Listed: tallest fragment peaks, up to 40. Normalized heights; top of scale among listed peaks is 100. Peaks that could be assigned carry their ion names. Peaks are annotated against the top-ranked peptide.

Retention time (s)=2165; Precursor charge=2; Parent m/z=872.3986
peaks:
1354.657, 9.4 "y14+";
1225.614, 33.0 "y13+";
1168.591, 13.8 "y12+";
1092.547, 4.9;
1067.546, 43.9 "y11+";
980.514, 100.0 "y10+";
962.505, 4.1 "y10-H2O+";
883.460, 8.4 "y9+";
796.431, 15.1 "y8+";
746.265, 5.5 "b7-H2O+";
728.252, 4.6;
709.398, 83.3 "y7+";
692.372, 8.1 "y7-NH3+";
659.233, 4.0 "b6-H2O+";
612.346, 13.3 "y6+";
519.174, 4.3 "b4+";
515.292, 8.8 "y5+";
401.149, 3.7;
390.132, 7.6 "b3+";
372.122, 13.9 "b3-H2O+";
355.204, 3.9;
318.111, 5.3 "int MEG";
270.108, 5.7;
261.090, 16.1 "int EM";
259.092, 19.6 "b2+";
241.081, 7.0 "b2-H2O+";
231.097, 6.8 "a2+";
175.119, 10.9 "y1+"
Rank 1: EEMEGTSPSSPPPSGVR, confident
Modifications: none
Chemical formula: C71H114N20O29S
Calculated monoisotopic mass: 1742.7781 Da
Share of listed intensity explained: 95%
Cleavages seen: 12 of 16
Protein: Tensin-1 (TNS1, Q9HBL0)
Residues: 1079-1095
Taxon: Homo sapiens
Residues the ladder does not order: P13-V16

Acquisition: Sample organism: Homo sapiens. Recorded for this sample: clinical group: histologically normal; time: adult; material: gallbladder; extract: basic reversed-phase peptide fractionation; method: basic reversed-phase fractionation, LTQ Orbitrap Elite; fraction: 12. Fragmentation: HCD.